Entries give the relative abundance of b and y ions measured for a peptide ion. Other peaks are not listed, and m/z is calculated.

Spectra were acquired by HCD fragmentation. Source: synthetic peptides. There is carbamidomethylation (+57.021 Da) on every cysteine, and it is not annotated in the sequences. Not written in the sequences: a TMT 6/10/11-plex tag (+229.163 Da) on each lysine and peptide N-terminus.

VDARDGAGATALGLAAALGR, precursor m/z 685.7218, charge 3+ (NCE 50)
444.266 / 100 <b2>; 175.119 / 74 <y1>; 692.881 / 70 <y16^2+>; 607.820 / 66 <b11^2+>; 572.301 / 46 <b10^2+>; 728.441 / 45 <y8>; 329.239 / 32 <b1>; 487.299 / 29 <y5>; 664.362 / 24 <b12^2+>; 232.140 / 21 <y2>;
515.303 / 21 <b3>; 416.262 / 16 <y4>; 841.525 / 16 <y9>; 345.224 / 15 <y3>; 393.719 / 14 <b5^2+>; 521.778 / 14 <b9^2+>; 486.259 / 13 <b8^2+>; 671.420 / 13 <y7>; 912.562 / 12 <y10>; 1269.727 / 11 <y15>;
1384.738 / 11 <b13>; 1013.610 / 9 <y11>; 1141.669 / 9 <y13>; 336.206 / 7 <b4^2+>; 749.415 / 7 <b14^2+>; 1143.596 / 6 <b10>; 1214.633 / 6 <b11>; 786.431 / 5 <b5>; 971.511 / 5 <b8>; 1042.548 / 5 <b9>;
457.748 / 4 <b7^2+>; 806.450 / 4 <y18^2+>; 914.489 / 4 <b7>; 1084.647 / 4 <y12>; 1212.706 / 3 <y14>; 422.230 / 2 <b6^2+>; 784.933 / 2 <b15^2+>

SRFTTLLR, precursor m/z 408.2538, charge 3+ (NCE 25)
524.821 / 100 <b7^2+>; 468.279 / 84 <b6^2+>; 175.119 / 78 <y1>; 502.335 / 52 <y4>; 237.155 / 45 <b2^2+>; 401.287 / 32 <y3>; 411.737 / 19 <b5^2+>; 750.451 / 19 <y6>; 288.203 / 15 <y2>; 935.551 / 9 <b6>;
310.690 / 6 <b3^2+>; 251.671 / 5 <y4^2+>; 361.213 / 5 <b4^2+>; 453.780 / 4 <y7^2+>; 201.147 / 3 <y3^2+>; 317.202 / 3 <b1>; 822.467 / 3 <b5>; 375.729 / 2 <y6^2+>

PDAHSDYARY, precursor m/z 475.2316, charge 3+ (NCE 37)
442.250 / 100 <b2>; 513.287 / 58 <b3>; 774.342 / 41 <y6>; 572.283 / 31 <y4>; 409.219 / 17 <y3>; 687.310 / 15 <y5>; 426.706 / 8 <b6^2+>; 325.677 / 6 <b4^2+>; 456.204 / 4 <y7^2+>; 182.081 / 3 <y1>;
369.193 / 3 <b5^2+>; 911.401 / 3 <y7>; 338.182 / 2 <y2>; 650.346 / 2 <b4>; 508.238 / 1 <b7^2+>; 543.756 / 1 <b8^2+>; 982.438 / 1 <y8>

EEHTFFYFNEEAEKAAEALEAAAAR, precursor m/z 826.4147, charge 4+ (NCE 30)
510.753 / 100 <b6^2+>; 987.010 / 89 <y17^2+>; 1060.545 / 83 <y18^2+>; 437.219 / 64 <b5^2+>; 592.285 / 63 <b7^2+>; 1142.076 / 53 <y19^2+>; 363.685 / 50 <b4^2+>; 865.468 / 50 <y15^2+>; 800.946 / 41 <y14^2+>; 929.989 / 41 <y16^2+>;
1215.611 / 37 <y20^2+>; 701.394 / 27 <y7>; 787.362 / 26 <b10^2+>; 588.310 / 22 <y6>; 901.474 / 22 <y9>; 665.819 / 21 <b8^2+>; 772.431 / 21 <y8>; 722.840 / 20 <b9^2+>; 1020.499 / 20 <b6>; 765.428 / 19 <y13^2+>;
459.267 / 18 <y5>; 625.314 / 17 <b3>; 851.883 / 17 <b11^2+>; 972.511 / 17 <y10>; 700.907 / 16 <y12^2+>; 1043.548 / 16 <y11>; 313.161 / 15 <b3^2+>; 754.037 / 14 <b14^3+>; 873.430 / 14 <b5>; 777.716 / 13 <b15^3+>;
1183.562 / 13 <b7>; 726.362 / 12 <b4>; 1289.145 / 10 <y21^2+>; 488.255 / 9 <b2>; 844.409 / 9 <b17^3+>; 887.402 / 8 <b12^2+>; 388.230 / 7 <y4>; 175.119 / 5 <y1>; 317.193 / 5 <y3>; 868.088 / 5 <b18^3+>;
1330.631 / 5 <b8>; 951.923 / 4 <b13^2+>; 1201.589 / 4 <b16^2+>; 359.213 / 3 <b1>; 246.156 / 2 <y2>; 1130.552 / 2 <b14^2+>; 1166.070 / 2 <b15^2+>; 1266.110 / 2 <b17^2+>; 1301.629 / 2 <b18^2+>; 948.797 / 1 <b20^3+>;
1444.673 / 1 <b9>

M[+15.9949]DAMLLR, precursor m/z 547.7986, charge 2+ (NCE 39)
175.119 / 100 <y1>; 603.365 / 55 <y5>; 718.392 / 19 <y6>; 694.310 / 15 <b4>; 563.270 / 9 <b3>; 807.394 / 7 <b5>; 288.203 / 6 <y2>; 492.233 / 6 <b2>; 401.287 / 5 <y3>; 532.328 / 4 <y4>;
377.206 / 1 <b1>; 920.478 / 1 <b6>

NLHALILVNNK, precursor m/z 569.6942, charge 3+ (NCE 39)
333.200 / 100 <b4^2+>; 297.682 / 61 <b3^2+>; 389.742 / 57 <b5^2+>; 604.362 / 28 <y3>; 446.284 / 17 <b6^2+>; 703.430 / 17 <y4>; 457.297 / 15 <b2>; 490.319 / 11 <y2>; 665.393 / 11 <b4>; 816.514 / 10 <y5>;
594.356 / 9 <b3>; 778.477 / 8 <b5>; 344.213 / 3 <b1>; 666.404 / 3 <b10^2+>; 929.598 / 3 <y6>; 502.826 / 2 <b7^2+>; 891.561 / 2 <b6>

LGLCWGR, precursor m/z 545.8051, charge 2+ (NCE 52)
400.276 / 100 <b2>; 175.119 / 63 <y1>; 343.254 / 35 <b1>; 513.360 / 33 <b3>; 232.140 / 17 <y2>; 418.220 / 10 <y3>; 673.390 / 6 <b4>; 748.356 / 5 <y6>; 578.250 / 4 <y4>

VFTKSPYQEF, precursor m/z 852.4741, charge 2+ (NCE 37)
329.239 / 100 <b1>; 705.413 / 73 <b8^2+>; 511.326 / 68 <b5^2+>; 641.384 / 63 <b7^2+>; 476.307 / 50 <b2>; 577.355 / 36 <b3>; 769.935 / 29 <b9^2+>; 1375.710 / 28 <y9>; 166.086 / 23 <y1>; 1021.645 / 20 <b5>;
1127.593 / 19 <y7>; 934.613 / 16 <b4>; 1228.641 / 15 <y8>; 683.304 / 13 <y5>; 423.187 / 5 <y3>

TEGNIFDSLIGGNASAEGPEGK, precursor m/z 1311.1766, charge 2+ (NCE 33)
1302.649 / 100 <y12>; 716.414 / 97 <y5>; 1006.504 / 78 <b7>; 433.297 / 49 <y2>; 744.409 / 32 <b5>; 1319.704 / 32 <b10>; 631.325 / 29 <b4>; 1206.620 / 29 <b9>; 659.393 / 28 <y4>; 460.260 / 26 <b2>;
845.457 / 23 <y6>; 1003.526 / 20 <y8>; 1093.536 / 20 <b8>; 891.477 / 19 <b6>; 916.494 / 19 <y7>; 1615.849 / 17 <y15>; 376.276 / 16 <y1>; 1074.563 / 14 <y9>; 1188.606 / 14 <y10>; 1415.733 / 14 <y13>;
1245.627 / 13 <y11>; 331.218 / 12 <b1>; 517.282 / 7 <b3>; 1376.726 / 7 <b11>; 1547.790 / 6 <b13>; 1528.817 / 4 <y14>; 1618.827 / 4 <b14>; 1730.876 / 4 <y16>; 1433.747 / 3 <b12>; 1705.859 / 3 <b15>;
1877.944 / 3 <y17>; 1905.939 / 3 <b17>; 562.340 / 2 <y3>; 1776.897 / 2 <b16>

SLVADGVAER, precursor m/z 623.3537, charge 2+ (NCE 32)
531.289 / 100 <y5>; 715.419 / 62 <b5>; 175.119 / 43 <y1>; 772.440 / 20 <b6>; 529.355 / 19 <b3>; 317.202 / 17 <b1>; 430.286 / 17 <b2>; 871.509 / 14 <b7>; 717.353 / 11 <y7>; 1071.588 / 11 <b9>;
816.421 / 10 <y8>; 600.392 / 9 <b4>; 942.546 / 9 <b8>; 929.505 / 8 <y9>; 646.315 / 5 <y6>; 304.162 / 2 <y2>; 375.199 / 2 <y3>; 359.180 / 1 <y7^2+>

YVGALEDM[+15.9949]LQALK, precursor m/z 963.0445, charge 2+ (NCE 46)
393.234 / 100 <b1>; 549.323 / 56 <b3>; 620.361 / 56 <b4>; 376.276 / 50 <y1>; 492.302 / 37 <b2>; 977.514 / 30 <b7>; 733.445 / 23 <b5>; 489.360 / 22 <y2>; 560.397 / 18 <y3>; 862.487 / 11 <b6>;
688.456 / 7 <y4>; 801.540 / 4 <y5>

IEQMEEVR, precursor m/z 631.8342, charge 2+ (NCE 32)
989.481 / 100 <b6>; 274.187 / 98 <y2>; 175.119 / 47 <y1>; 860.439 / 42 <b5>; 920.414 / 31 <y7>; 600.355 / 24 <b3>; 343.254 / 22 <b1>; 472.297 / 22 <b2>; 1088.550 / 22 <b7>; 731.396 / 21 <b4>;
403.230 / 17 <y3>; 791.372 / 15 <y6>; 663.313 / 6 <y5>; 532.273 / 3 <y4>